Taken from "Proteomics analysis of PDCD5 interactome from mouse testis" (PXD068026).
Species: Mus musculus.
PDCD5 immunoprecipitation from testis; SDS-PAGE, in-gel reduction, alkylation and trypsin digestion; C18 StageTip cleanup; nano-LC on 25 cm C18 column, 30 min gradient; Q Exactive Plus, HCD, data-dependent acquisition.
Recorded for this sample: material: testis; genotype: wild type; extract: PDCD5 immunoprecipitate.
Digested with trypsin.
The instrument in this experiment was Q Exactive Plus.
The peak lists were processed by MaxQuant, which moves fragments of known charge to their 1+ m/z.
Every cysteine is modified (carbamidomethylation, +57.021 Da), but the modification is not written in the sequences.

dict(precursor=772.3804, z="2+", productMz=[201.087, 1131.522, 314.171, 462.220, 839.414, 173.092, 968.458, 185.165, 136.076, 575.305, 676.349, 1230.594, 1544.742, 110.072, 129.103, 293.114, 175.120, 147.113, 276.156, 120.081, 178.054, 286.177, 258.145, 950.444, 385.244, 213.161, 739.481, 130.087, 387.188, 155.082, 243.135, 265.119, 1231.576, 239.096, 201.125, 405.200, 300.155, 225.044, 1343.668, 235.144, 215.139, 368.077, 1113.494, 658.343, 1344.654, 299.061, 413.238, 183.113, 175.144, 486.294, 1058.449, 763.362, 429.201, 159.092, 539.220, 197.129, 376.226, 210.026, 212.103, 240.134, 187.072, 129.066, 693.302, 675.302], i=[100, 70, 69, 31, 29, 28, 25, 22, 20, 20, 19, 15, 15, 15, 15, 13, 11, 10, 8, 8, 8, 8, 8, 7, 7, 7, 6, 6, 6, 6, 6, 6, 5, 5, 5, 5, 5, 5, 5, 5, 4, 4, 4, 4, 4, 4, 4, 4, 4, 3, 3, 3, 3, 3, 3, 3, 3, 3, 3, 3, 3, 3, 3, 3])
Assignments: 147.113: y1, 276.156: y2, 405.200: y3, 462.220: y4, 575.305: y5, 676.349: y6, 839.414: y7, 968.458: y8, 1131.522: y9, 1230.594: y10, 1343.668: y11, 201.087: b2, 314.171: b3, 413.238: b4, 129.103: y1-H2O, 130.087: y1-NH3, 258.145: y2-H2O, 387.188: y3-H2O, 658.343: y6-H2O, 950.444: y8-H2O, 173.092: a2, 286.177: a3, 385.244: a4, 185.165: internal LV-CO, 187.072: internal GE, 197.129: internal TL-H2O, 213.161: internal LV, 215.139: internal TL, 243.135: internal EL, 265.119: internal YT, 293.114: internal YE, 300.155: internal LGE, 376.226: internal LVY, 429.201: internal LGEE, 136.076: Y immonium
Top candidate: AELVYEYTLGEEK
Confidence in the match: 99%
Elemental formula: C70H106N14O25; Mass error: +0.6 ppm; Share of listed intensity explained: 80%; Bond coverage: 11 of 12; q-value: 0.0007; From protein: T-complex protein 1 subunit zeta (Cct6a, Q52KG9); Position in protein: 347-359; Protein's organism: Mus musculus; Peptide ends: one end was not made by the enzyme; Order taken from the database: A1-E2